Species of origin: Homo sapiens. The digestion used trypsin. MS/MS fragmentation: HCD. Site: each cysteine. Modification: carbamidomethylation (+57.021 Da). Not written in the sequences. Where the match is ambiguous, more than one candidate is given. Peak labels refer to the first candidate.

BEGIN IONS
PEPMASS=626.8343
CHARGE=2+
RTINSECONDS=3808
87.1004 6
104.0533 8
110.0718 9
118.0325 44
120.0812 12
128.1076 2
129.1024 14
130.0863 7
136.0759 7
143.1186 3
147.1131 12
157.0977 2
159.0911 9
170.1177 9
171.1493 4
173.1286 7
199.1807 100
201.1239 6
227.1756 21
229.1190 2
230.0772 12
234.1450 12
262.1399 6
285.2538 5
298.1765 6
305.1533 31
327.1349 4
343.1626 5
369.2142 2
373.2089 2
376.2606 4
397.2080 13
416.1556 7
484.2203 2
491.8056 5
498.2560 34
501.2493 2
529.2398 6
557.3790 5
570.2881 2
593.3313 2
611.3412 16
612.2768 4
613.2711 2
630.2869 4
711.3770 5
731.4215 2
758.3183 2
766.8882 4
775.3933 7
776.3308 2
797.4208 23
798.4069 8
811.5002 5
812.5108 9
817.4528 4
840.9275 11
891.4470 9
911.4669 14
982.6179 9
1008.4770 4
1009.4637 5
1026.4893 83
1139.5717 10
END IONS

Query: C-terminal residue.
K (lysine).

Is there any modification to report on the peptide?
Yes, the peptide has deamidation on N3.

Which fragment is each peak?
- 199.1807: a2
- 1026.4893: y8
- 498.2560: y4
- 797.4208: y6
- 227.1756: b2
- 611.3412: y5
- 129.1024: y1-H2O
- 911.4669: y7
- 397.2080: y3
- 230.0772: int. N(deam)N
- 147.1131: y1
- 234.1450: y2
- 1139.5717: y9
- 159.0911: imm(W)
- 136.0759: imm(Y)
- 130.0863: y1-NH3
- 416.1556: int. N(deam)NW
- 201.1239: int. LN(deam)-CO
- 529.2398: int. LN(deam)NW
- 343.1626: int. LN(deam)N
- 1009.4637: y8-NH3
- 1008.4770: y8-H2O
- 570.2881: y9(2+)
- 229.1190: int. LN(deam)
- 593.3313: y5-H2O

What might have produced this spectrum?
LLN(deam)NWLTYSK
Estimated confidence: almost certain

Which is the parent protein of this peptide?
Serine/threonine-protein phosphatase 1 regulatory subunit 10 (PPP1R10, Q96QC0), residues 74 to 83.

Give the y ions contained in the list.
y1, y2, y3, y4, y5, y6, y7, y8 and y9.

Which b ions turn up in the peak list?
b2.

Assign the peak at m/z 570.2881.
m/z 570.2881 is due to y9(2+), that is, the last 9 residues (LNNWLTYSK), charge 2+.